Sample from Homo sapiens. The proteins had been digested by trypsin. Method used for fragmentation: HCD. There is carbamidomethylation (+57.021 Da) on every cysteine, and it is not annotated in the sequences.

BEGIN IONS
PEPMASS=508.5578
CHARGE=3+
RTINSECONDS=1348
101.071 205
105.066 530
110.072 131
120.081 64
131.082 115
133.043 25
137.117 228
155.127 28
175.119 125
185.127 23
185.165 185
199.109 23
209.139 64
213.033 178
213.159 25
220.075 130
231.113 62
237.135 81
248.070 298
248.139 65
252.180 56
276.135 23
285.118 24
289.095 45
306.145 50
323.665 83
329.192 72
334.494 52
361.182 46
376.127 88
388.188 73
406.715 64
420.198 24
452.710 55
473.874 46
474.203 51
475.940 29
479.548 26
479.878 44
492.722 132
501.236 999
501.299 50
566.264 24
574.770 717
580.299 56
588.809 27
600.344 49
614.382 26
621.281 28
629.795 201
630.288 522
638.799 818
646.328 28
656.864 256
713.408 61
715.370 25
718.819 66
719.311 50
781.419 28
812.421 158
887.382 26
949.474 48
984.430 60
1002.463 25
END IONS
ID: SCQFPEEERGER (prob. 99%)
Mods: only the fixed ones
Molecular formula: C61H94N20O24S
Theoretical neutral mass: 1522.6471 Da
Share of listed intensity explained: 62%
Bond coverage: 9 of 11
Interpreted peaks:
imm. Q: 101.071
imm. F: 120.081
imm. C(cam): 133.043
y1: 175.119
a2: 220.075
b2: 248.070
int(QF-CO): 248.139
int(QF): 276.135
int(CQ): 289.095
y5++: 323.665
y3: 361.182
b3: 376.127
y6++: 388.188
y7++: 452.710
y11+++: 479.548
y11+++ isotope: 479.878
y8-NH3++: 492.722
y8++: 501.236
y9++: 574.770
y10-H2O++: 629.795
y10-NH3++: 630.288
y10++: 638.799
y5: 646.328
y11++: 718.819
y7-NH3: 887.382
y8-NH3: 984.430